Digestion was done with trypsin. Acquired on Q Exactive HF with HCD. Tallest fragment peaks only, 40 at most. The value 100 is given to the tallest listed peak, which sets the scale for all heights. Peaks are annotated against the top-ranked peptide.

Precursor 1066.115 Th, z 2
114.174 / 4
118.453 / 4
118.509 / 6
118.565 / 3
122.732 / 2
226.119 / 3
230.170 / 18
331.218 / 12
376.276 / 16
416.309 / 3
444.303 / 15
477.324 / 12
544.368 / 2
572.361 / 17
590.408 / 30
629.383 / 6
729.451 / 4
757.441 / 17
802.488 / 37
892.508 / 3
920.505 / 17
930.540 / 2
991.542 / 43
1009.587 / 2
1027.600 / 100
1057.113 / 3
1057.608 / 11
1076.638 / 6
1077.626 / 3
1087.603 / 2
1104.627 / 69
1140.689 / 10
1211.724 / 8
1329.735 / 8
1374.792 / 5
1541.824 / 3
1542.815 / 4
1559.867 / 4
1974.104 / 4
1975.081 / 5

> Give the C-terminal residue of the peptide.
Lysine [K].

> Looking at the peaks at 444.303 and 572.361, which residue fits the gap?
gap=128.058; residue=glutamine (Q); residue mass=128.059

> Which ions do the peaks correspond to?
y7 1027.600, b8 1104.627, b7 991.542, y5 802.488, y3 590.408, tag ion 230.170, b3 572.361, b6 920.505, b5 757.441, y1 376.276, b2 444.303, b1 331.218, y2 477.324, parent-NH3++ 1057.608, y8 1140.689, y9 1211.724, b10 1329.735, b4 629.383, a8 1076.638, y10 1374.792, y12 1559.867, a5 729.451, b12 isotope 1542.815, b12 1541.824, parent-H2O++ 1057.113, a2 416.309, a6 892.508, PQ internal 226.119, b8-NH3 1087.603, y7-H2O 1009.587, a3 544.368, y6 930.540

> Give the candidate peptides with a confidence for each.
[+229.1629]-TIQGQYAIPQPDLTK[+229.1629] [0.99]

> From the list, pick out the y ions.
y1, y2, y3, y5, y6, y7, y8, y9, y10 and y12.